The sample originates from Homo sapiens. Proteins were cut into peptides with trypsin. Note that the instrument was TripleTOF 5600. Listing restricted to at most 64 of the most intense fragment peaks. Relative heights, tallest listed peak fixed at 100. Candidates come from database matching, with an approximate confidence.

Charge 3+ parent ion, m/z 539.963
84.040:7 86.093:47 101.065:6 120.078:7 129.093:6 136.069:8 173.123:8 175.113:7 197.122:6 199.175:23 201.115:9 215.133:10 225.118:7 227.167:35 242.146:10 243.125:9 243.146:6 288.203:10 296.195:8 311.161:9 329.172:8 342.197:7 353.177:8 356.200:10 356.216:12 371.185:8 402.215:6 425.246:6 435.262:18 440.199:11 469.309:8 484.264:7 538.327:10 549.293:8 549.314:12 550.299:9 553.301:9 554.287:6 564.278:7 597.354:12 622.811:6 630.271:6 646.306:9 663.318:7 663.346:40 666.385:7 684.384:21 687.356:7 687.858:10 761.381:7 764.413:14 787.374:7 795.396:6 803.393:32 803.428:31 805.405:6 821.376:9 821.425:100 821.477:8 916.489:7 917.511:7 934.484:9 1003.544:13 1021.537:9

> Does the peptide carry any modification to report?
The answer is no.

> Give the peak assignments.
288.20 [y2 +LR], 549.31 [y4 +NF], 663.35 [y5 +N], 764.41 [y6 +T], 821.43 [y7 +G], 1021.54 [y9 +SI], 356.22 [b3 +LLE], 469.31 [b4 +L], 597.35 [b5 +Q], 684.38 [b6 +S], 803.43 [y7-H2O], 402.22 [y7-H2O++], 916.49 [y8-H2O], 1003.54 [y9-H2O], 687.36 [y12-H2O++], 687.86 [y12-NH3++], 666.39 [b6-H2O], 120.08 [immonium F]

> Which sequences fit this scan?
LLELQSIGTNNFLR
How sure: secure

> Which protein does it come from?
Mitochondrial proton/calcium exchanger protein (LETM1, O95202), residues 332 to 345.

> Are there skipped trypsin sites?
It has none.